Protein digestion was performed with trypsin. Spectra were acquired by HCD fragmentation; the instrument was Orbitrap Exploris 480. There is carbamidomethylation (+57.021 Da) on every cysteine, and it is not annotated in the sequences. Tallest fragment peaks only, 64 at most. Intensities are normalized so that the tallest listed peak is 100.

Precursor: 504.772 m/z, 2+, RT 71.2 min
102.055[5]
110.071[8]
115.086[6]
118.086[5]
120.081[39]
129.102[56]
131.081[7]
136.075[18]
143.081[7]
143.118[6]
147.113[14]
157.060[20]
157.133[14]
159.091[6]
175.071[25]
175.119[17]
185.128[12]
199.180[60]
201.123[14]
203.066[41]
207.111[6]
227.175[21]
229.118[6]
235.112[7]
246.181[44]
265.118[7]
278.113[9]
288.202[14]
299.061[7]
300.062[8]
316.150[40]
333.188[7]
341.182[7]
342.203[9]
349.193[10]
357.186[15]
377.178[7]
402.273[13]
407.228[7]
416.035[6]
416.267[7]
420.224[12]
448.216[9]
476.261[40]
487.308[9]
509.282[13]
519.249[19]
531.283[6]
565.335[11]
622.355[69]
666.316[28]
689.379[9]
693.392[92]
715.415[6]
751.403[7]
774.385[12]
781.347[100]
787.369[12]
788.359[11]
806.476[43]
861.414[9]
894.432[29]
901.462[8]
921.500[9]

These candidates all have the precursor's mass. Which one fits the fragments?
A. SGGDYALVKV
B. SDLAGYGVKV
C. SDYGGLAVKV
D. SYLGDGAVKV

Answer: B

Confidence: 99%
Fragment assignments:
118.086 y1
136.075 immonium Y
175.071 a2
203.066 b2
246.181 y2
278.113 int. GYG
316.150 b3
402.273 y4
565.335 y5
622.355 y6
693.392 y7
806.476 y8
921.500 y9